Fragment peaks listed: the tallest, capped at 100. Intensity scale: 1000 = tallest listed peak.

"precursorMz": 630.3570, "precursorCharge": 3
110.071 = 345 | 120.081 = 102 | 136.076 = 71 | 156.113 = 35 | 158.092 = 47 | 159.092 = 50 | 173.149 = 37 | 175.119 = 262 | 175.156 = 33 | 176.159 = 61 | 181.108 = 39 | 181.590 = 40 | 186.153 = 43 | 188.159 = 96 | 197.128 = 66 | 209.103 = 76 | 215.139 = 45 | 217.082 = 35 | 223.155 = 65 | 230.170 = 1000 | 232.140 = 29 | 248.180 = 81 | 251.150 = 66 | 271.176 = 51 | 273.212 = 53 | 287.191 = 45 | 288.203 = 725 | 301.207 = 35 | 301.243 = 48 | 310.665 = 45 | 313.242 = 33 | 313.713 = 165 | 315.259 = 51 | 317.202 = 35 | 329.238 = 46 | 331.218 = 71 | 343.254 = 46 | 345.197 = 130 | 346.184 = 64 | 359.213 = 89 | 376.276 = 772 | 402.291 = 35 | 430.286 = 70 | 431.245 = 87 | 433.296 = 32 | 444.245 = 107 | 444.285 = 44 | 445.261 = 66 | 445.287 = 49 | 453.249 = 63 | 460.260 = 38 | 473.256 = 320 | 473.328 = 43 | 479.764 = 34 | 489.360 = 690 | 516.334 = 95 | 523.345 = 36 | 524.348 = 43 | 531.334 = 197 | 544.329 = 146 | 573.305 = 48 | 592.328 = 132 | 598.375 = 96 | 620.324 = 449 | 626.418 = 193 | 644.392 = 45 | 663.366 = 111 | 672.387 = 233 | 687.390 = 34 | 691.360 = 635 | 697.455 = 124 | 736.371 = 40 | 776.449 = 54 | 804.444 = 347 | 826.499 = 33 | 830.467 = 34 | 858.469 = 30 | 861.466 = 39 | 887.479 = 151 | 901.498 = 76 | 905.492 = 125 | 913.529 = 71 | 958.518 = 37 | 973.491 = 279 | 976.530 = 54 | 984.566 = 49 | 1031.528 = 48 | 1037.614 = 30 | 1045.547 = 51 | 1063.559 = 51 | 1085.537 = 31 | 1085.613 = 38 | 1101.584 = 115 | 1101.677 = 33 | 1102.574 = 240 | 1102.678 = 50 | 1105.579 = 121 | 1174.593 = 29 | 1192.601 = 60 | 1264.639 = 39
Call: [TMT6plex]-DQFALTASEAHLK[TMT6plex] (0.99)
Modified residues: a TMT 6/10/11-plex tag on the N-terminus and a TMT 6/10/11-plex tag on K13 | Elemental formula: C79[13C]8H139N19[15N]2O25 | Error: +1.7 ppm | Cleavages seen: 12 of 12 | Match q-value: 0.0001 | Neutral mass: 1888.049 Da | Residues whose order the peaks leave open: none
Fragment matches:
* 110.071 = H immonium
* 120.081 = F immonium
* 181.108 = internal AH-CO
* 197.128 = internal LT-H2O
* 209.103 = internal AH
* 215.139 = internal LT
* 217.082 = internal SE
* 223.155 = internal HL-CO
* 230.170 = whole tag
* 251.150 = internal HL
* 313.713 = y3^2+
* 317.202 = a1
* 345.197 = b1
* 376.276 = y1
* 445.261 = a2
* 473.256 = b2
* 489.360 = y2
* 592.328 = a3
* 620.324 = b3
* 626.418 = y3
* 663.366 = a4
* 691.360 = b4
* 697.455 = y4
* 776.449 = a5
* 804.444 = b5
* 826.499 = y5
* 887.479 = b6-H2O
* 905.492 = b6
* 913.529 = y6
* 958.518 = b7-H2O
* 976.530 = b7
* 984.566 = y7
* 1045.547 = b8-H2O
* 1063.559 = b8
* 1085.613 = y8
* 1174.593 = b9-H2O
* 1192.601 = b9
Probably co-isolated: [TMT6plex]-GSGIQWDLR, charge 2, m/z 630.85; its peaks: y1 175.119, y2 288.203, b3 431.245, b4 544.329, b5 672.387, b6 858.469, b7 973.491

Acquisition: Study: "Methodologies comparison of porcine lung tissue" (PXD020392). The sample comes from Sus scrofa domesticus. Recorded for this sample: material: lung tissue; tmt mix: control and hydrogen sulfide inhalation lung samples; fraction: fraction 4. Digestion was done with trypsin. Instrument: Orbitrap Fusion Lumos, HCD.